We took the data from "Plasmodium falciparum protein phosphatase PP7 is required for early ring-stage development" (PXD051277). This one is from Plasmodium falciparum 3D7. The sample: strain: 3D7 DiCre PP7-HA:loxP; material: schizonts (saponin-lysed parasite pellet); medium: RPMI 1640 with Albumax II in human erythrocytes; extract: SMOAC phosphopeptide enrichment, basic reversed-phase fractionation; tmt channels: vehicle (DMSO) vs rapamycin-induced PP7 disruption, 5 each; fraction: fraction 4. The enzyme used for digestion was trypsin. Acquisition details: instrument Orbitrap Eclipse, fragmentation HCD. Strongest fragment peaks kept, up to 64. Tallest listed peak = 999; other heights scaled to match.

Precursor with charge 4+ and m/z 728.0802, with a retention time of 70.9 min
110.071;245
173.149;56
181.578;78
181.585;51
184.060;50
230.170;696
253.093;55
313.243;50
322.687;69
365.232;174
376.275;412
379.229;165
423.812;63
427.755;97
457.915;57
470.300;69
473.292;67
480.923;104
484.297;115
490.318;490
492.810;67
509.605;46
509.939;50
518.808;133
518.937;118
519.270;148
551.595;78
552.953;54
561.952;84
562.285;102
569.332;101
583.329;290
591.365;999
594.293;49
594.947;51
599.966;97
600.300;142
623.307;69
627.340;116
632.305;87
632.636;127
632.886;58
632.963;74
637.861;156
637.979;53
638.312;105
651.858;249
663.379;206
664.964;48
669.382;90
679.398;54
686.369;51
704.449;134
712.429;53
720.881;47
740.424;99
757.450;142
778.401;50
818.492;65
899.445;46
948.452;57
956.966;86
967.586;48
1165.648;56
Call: (tmt)-SRNGLPLS(ph)EHS(ph)S(ph)NENNITNK(tmt) [high, 99%]
PTMs: a TMT 6/10/11-plex tag on the N-terminus, phosphorylation on S8, phosphorylation on S11, phosphorylation on S12 and a TMT 6/10/11-plex tag on K20
Theoretical neutral mass: 2908.2924 Da
Precursor error: -0.3 ppm
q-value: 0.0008
Protein: Regulator of chromosome condensation-PP1-interacting protein (PF3D7_0919900, Q8I2V4)
Interpreted peaks:
110.071 → imm(H)
230.170 → tag ion
322.687 → b4^2
376.275 → y1
379.229 → b5^2
427.755 → b6^2
473.292 → y2-NH3
484.297 → b7^2
490.318 → y2
518.808 → b8-H3PO4^2
569.332 → b3-H2O
583.329 → b9-H3PO4^2
591.365 → y3
623.307 → b9-H2O^2
627.340 → b4-NH3
651.858 → b10-H3PO4^2
704.449 → y4
740.424 → b5-NH3
757.450 → b5
818.492 → y5
967.586 → b7
1165.648 → b9-H3PO4